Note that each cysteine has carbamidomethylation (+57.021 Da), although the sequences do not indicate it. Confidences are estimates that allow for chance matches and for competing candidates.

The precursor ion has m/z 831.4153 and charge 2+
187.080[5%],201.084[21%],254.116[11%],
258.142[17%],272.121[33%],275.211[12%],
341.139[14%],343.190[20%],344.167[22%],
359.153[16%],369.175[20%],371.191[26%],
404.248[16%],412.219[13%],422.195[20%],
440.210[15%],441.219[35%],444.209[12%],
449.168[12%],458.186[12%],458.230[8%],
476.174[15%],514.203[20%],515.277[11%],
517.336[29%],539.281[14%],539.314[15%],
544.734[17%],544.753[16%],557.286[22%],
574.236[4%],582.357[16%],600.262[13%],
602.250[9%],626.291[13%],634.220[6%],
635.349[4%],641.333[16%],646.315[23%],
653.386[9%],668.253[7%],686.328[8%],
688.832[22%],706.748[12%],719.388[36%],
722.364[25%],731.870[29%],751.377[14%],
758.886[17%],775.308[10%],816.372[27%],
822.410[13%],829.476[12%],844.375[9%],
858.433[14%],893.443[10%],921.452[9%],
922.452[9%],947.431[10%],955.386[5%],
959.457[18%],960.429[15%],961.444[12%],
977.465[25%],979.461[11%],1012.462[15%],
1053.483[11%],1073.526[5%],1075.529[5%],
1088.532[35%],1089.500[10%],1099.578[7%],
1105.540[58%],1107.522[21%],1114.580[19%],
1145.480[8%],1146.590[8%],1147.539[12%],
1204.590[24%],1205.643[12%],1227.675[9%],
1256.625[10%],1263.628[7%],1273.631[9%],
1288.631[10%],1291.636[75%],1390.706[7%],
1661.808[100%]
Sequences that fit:
1. EAAVSVQEESDLEKK: 99%
PTMs: none
Elemental formula: C69H116N18O29
Calculated monoisotopic mass: 1660.8156 Da
Precursor mass error: +0.3 ppm
Cleavages seen: 10 of 14
Taxon: Mus musculus
Residues whose order the peaks leave open: E1-A2, S10-D11
Annotation:
| m/z | ion |
|---|---|
| 201.08 | b2 |
| 254.12 | b3-H2O |
| 258.14 | int. AVS |
| 272.12 | b3 |
| 275.21 | y2 |
| 371.19 | b4 |
| 404.25 | y3 |
| 440.21 | b5-H2O |
| 444.21 | int. SVQE |
| 458.23 | b5 |
| 517.34 | y4 |
| 539.28 | b6-H2O |
| 544.75 | y9-NH3 2+ |
| 557.29 | b6 |
| 646.32 | y11 2+ |
| 719.39 | y6 |
| 722.36 | y13-H2O 2+ |
| 822.41 | precursor-H2O 2+ |
| 959.46 | y8-H2O |
| 960.43 | y8-NH3 |
| 977.47 | y8 |
| 1012.46 | b10-H2O |
| 1105.54 | y9 |
| 1145.48 | b11 |
| 1204.59 | y10 |
| 1273.63 | y11-H2O |
| 1291.64 | y11 |
| 1390.71 | y12 |
| 1661.81 | precursor |

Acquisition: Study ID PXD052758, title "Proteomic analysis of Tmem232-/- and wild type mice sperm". Origin (species): Mus musculus. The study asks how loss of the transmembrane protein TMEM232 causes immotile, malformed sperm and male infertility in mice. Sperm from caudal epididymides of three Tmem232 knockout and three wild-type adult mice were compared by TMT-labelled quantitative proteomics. Recorded for this sample: material: sperm from caudal epididymis; time: 8 weeks old; multiplexed genotypes: Tmem232 knockout and wild type. The proteins underwent trypsin digestion. Measurements were performed with timsTOF Pro as the instrument. Peaks come from MaxQuant's processed lists, in which most multiply charged fragments are given as 1+.